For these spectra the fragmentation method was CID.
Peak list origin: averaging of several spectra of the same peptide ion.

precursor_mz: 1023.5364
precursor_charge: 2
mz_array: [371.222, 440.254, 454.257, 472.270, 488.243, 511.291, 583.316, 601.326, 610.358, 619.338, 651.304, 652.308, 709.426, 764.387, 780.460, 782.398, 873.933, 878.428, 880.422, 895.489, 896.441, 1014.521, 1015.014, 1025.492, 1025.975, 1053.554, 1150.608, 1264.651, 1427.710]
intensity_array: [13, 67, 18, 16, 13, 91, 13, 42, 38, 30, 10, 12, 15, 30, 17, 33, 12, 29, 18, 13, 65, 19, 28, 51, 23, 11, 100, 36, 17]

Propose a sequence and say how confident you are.
LSVATFYNPGTDAVVAPAPR
Assignment confidence: 99%

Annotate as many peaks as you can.
y4	440.254
y5	511.291
y6	610.358
y7	709.426
y8	780.460
y9	895.489
y11	1053.554
y12	1150.608
y13	1264.651
y14	1427.710
y17++	873.933
b4	371.222
b5	472.270
b6	619.338
b7	782.398
b8	896.441
b5-H2O	454.257
b6-H2O	601.326
b7-H2O	764.387
b8-H2O	878.428
p-H2O++	1014.521
p-NH3++	1015.014

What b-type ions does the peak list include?
b4, b5, b6, b7 and b8.

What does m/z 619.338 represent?
Peak at m/z 619.338, assigned b6: the first 6 residues (LSVATF), charge 1+.